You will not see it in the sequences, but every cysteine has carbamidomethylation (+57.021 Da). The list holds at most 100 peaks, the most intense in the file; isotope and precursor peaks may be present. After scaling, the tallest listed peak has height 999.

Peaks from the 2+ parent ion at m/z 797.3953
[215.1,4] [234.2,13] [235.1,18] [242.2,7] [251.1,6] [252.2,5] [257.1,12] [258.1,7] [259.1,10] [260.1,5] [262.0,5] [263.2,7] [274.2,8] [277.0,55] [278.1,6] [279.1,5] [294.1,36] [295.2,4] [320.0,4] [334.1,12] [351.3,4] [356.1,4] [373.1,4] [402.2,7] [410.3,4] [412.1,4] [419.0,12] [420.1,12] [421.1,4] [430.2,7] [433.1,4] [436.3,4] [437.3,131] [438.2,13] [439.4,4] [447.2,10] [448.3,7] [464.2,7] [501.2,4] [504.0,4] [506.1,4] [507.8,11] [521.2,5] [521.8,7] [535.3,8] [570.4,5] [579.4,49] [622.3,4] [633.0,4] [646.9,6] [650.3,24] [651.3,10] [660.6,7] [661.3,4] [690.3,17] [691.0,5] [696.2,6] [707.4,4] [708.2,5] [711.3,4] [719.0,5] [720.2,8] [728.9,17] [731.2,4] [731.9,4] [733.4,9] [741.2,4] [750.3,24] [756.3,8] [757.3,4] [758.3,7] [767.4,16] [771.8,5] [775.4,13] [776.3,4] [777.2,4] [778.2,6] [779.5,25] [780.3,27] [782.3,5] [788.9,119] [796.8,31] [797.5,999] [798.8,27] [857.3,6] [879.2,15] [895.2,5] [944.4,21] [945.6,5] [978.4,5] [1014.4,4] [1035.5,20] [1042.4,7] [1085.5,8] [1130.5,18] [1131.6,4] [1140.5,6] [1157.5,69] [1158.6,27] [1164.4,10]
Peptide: HRGIGESTGFDYVR
Match probability: 0.99
Modified residues: none
Formula: C69H104N22O22
Mass error: +4.1 ppm
From protein: Cystathionine gamma-synthase/O-acetylhomoserine (thiol)-lyase (metI, O31631)
Precursor neutral mass: 1592.776 Da
Order not fixed by the main ion series: G5-E6, G9-F10, V13-R14
Ion assignments: 274.2 -> y2, 437.3 -> y3, 756.3 -> y6, 857.3 -> y7, 944.4 -> y8, 1130.5 -> y10, 728.9 -> y13^2+, 294.1 -> b2, 351.3 -> b3, 650.3 -> b6, 1042.4 -> b10, 1157.5 -> b11, 579.4 -> b11^2+, 257.1 -> y2-17, 535.3 -> y4-17, 277.0 -> b2-17, 334.1 -> b3-17, 447.2 -> b4-17, 1140.5 -> b11-17, 436.3 -> a4, 438.2 -> y3 13C, 651.3 -> b6 13C, 757.3 -> y6 13C, 1131.6 -> y10 13C, 1158.6 -> b11 13C

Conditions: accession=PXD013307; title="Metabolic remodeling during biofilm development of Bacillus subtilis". Sample source (organism): Bacillus subtilis subsp. subtilis NCIB 3610 = ATCC 6051 = DSM 10. Sample conditions: strain: NCIB 3610; material: pellicle biofilm cells; time: 28 h. The proteins had been digested by trypsin. The peptide ions were fragmented by HCD. Fragment m/z values are accurate only to about 0.5.